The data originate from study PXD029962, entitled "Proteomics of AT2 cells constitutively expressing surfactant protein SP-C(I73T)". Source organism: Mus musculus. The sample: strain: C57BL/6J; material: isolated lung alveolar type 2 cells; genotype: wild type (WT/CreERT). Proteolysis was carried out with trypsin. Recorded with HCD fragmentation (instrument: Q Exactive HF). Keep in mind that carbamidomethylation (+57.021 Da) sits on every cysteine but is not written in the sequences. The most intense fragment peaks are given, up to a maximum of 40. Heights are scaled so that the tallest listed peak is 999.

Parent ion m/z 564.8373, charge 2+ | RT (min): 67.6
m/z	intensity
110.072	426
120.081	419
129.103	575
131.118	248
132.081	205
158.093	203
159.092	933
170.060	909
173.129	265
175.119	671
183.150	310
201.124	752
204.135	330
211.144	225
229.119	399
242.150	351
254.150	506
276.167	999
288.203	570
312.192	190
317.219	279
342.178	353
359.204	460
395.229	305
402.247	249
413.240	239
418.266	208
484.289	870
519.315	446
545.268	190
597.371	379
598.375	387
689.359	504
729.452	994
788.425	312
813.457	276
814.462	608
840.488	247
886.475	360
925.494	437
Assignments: 204.135 [y2] | 317.219 [y3] | 418.266 [y4] | 519.315 [y5] | 729.452 [y7] | 129.103 [y1-H2O] | 840.488 [y8-NH3] | 254.150 [b3-H2O]
Ranked matches: {"ASLQPITTLGK": 0.99}
Molecular formula: C50H89N13O16 | Calculated mass: 1127.6550 Da | Share of listed intensity explained: 20% | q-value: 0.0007 | Source protein: Inactive tyrosine-protein kinase 7 (Ptk7, Q8BKG3) | Location: 786-796 | Taxon: Mus musculus | Observed mass: 1127.660 Da | Order not fixed by the main ion series: A1-Q4, P5-I6, G10-K11